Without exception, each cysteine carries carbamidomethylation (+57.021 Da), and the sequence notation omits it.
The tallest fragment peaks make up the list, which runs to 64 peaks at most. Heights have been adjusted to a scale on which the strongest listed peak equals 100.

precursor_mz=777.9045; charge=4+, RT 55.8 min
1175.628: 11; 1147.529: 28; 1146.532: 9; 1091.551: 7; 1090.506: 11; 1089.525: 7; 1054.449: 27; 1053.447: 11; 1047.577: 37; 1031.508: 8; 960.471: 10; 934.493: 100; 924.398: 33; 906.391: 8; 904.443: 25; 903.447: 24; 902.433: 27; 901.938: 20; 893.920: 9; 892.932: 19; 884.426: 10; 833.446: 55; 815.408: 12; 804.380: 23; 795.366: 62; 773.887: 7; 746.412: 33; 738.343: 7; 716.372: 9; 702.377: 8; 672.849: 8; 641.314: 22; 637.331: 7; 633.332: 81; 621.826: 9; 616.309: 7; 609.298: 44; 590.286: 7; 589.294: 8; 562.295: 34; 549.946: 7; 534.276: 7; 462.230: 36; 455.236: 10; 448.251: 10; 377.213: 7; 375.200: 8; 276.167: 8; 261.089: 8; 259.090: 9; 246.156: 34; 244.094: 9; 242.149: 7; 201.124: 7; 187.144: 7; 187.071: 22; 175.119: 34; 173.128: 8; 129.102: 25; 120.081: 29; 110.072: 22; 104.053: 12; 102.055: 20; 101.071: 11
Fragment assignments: 175.119 -> y1 +R; 276.167 -> y2 +T; 377.213 -> y3 +T; 448.251 -> y4 +A; 562.295 -> y5 +N; 633.332 -> y6 +A; 746.412 -> y7 +I; 833.446 -> y8 +S; 934.493 -> y9 +T; 1047.577 -> y10 +I; 1175.628 -> y11 +Q; 637.331 -> b11^2; 672.849 -> b12^2 +A; 716.372 -> b13^2 +S; 1031.508 -> b19^2; 616.309 -> y6-NH3; 815.408 -> b15-NH3^2; 901.938 -> b17-H2O^2; 902.433 -> b17-NH3^2; 201.124 -> a2; 242.149 -> internal LQ; 462.230 -> internal DKFA; 101.071 -> imm(Q); 102.055 -> imm(E); 110.072 -> imm(H); 120.081 -> imm(F)
Peptide: LDKFAAEHTIFASNTSSLQITSIANATTR
Match confidence: near certain
Formula: C135H218N38O46 | Monoisotopic mass: 3107.5887 Da | Error: +0.0 ppm | Intensity explained: 52% | Bond coverage: 14 of 28 | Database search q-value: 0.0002 | Species: Homo sapiens | Neutral mass: 3107.589 Da | Order not fixed by the main ion series: L1-F11, N14-L18

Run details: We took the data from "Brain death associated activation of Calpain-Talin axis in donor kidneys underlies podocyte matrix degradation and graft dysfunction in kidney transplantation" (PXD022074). The material is from Homo sapiens. Sample conditions: run type: fraction series; material: kidney cortex biopsy, pooled; fraction: gel slice 17. The proteins underwent trypsin digestion. MS/MS acquired on Q Exactive HF.